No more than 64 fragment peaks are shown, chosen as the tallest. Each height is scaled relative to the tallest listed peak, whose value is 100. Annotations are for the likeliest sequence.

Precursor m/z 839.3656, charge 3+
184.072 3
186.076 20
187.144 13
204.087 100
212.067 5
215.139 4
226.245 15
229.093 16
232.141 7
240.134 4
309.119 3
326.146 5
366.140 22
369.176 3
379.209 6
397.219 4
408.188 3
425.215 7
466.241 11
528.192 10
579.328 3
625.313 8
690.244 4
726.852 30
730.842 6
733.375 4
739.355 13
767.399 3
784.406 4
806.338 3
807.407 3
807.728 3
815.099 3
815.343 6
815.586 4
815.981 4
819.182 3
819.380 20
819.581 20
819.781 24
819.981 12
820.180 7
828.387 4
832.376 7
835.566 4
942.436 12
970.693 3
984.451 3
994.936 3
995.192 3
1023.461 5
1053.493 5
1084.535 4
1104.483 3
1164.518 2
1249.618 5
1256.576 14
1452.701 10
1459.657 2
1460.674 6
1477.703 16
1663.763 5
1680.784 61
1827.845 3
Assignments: y2 +GR at 232.141, y3 +F at 379.209, y4 +S at 466.241, y5 +L at 579.328, y7 +ST at 767.399, y10 +GDN at 1053.493, y12 +PV at 1249.618, y12^2 at 625.313, b2 +NN at 229.093, b3 +P at 326.146, b4 +V at 425.215, b2-17 at 212.067, b3-17 at 309.119, b4-17 at 408.188, a4 at 397.219, oxonium HexNAc-H2O at 186.076, oxonium HexNAc at 204.087, oxonium HexHexNAc at 366.140, oxonium Hex2HexNAc at 528.192, Y0^2 at 739.355, Y2^2 at 942.436, Y3^2 at 1023.461, Y4^2 at 1104.483, Y0 at 1477.703, Y1 at 1680.784, int. TL-28 at 187.144, int. TL at 215.139, int. PVGD at 369.176
Hits: {"NNPVGDN(+1038.38)STLSFGR": "good, 90%"}
Error: +1.6 ppm
Share of listed intensity explained: 59%
Bond coverage: 8 of 13

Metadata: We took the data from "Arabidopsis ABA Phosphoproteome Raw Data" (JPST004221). Origin (species): Arabidopsis thaliana. Sample conditions: strain: Col-0; genotype: wild type; material: shoot; treatment: abscisic acid (ABA); dose: 50 µM; time: 90 min; extract: phosphopeptide enrichment (HAMMOC). enzyme=trypsin. Tandem mass spectra were obtained on Q Exactive by means of HCD fragmentation.